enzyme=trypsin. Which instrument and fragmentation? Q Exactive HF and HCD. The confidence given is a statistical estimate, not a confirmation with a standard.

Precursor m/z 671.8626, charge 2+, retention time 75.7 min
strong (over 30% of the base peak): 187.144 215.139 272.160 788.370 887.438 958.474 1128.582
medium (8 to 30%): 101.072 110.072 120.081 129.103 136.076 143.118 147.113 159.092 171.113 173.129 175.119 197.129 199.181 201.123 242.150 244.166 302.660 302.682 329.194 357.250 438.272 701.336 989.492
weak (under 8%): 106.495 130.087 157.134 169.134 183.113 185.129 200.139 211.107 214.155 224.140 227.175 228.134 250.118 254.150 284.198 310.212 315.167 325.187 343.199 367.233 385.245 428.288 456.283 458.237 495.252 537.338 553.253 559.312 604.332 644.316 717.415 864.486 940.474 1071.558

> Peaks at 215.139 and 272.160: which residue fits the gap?
Observed 57.021, residue mass 57.021, matched to glycine (G).

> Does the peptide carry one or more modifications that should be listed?
No, none to report.

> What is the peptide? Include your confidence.
* TLGLAVSGWEGPR - near certain, 99%

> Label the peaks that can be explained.
143.118  LG-CO internal
157.134  LA-CO internal
159.092  immonium W
171.113  LG internal
175.119  y1+
185.129  LA internal
187.144  a2+
197.129  b2-H2O+
215.139  b2+
242.150  GLA internal
244.166  a3+
254.150  b3-H2O+
272.160  b3+
284.198  LGL internal
315.167  AVSG internal
329.194  y3+
357.250  a4+
367.233  b4-H2O+
385.245  b4+
428.288  a5+
438.272  b5-H2O+
456.283  b5+
458.237  y4+
537.338  b6-H2O+
644.316  y5+
701.336  y6+
788.370  y7+
887.438  y8+
958.474  y9+
1071.558  b11+
1128.582  y11+

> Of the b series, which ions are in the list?
b2, b3, b4, b5 and b11.